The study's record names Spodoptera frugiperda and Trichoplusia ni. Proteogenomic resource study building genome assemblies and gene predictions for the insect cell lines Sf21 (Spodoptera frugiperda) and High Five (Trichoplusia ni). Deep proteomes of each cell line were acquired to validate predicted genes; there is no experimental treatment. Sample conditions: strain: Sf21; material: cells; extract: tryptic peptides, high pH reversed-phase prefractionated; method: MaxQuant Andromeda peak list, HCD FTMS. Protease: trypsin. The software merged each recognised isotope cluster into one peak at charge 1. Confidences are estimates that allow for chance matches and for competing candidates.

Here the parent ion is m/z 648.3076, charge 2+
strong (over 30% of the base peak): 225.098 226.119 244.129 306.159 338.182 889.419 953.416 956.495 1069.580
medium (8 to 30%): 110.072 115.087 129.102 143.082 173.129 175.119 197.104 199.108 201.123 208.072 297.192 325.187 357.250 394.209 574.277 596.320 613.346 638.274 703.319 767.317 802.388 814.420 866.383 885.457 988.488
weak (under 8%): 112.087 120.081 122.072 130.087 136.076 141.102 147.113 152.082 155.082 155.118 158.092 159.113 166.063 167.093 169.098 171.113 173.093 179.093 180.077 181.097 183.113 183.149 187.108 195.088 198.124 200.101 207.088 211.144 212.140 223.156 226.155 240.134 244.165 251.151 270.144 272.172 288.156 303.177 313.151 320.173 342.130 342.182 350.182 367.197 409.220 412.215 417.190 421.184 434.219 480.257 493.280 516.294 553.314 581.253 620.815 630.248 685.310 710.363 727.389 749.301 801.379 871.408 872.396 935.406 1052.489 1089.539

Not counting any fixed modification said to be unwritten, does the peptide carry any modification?
Yes, this peptide has oxidation on M9.

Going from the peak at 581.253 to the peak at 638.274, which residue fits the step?
The observed gap, 57.021, agrees with the residue mass of glycine (G), 57.021.

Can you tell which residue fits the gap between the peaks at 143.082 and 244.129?
They sit 101.047 apart, and that matches threonine (T) (residue mass 101.048).

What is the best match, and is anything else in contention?
AATVSVEGM(ox)MQR [98%]

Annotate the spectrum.
112.087 = immonium R-NH3; 115.087 = a2+; 143.082 = b2+; 158.092 = y1-NH3+; 175.119 = y1+; 226.119 = b3-H2O+; 244.129 = b3+; 270.144 = TVS-H2O internal; 288.156 = TVS internal; 303.177 = y2+; 325.187 = b4-H2O+; 412.215 = b5-H2O+; 417.190 = y3-NH3+; 434.219 = y3+; 574.277 = y5-CH4SO+; 581.253 = y4+; 638.274 = y5+; 703.319 = y6-CH4SO+; 749.301 = y6-H2O+; 767.317 = y6+; 802.388 = y7-CH4SO+; 866.383 = y7+; 889.419 = y8-CH4SO+; 935.406 = y8-H2O+; 953.416 = y8+; 988.488 = y9-CH4SO+; 1052.489 = y9+; 1089.539 = y10-CH4SO+

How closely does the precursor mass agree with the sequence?
Error in ppm: -0.2 (calculated m/z 648.3078).

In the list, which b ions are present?
b2 and b3.

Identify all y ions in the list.
y1, y2, y3, y4, y5, y6, y7, y8 and y9.

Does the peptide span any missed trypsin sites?
There are none.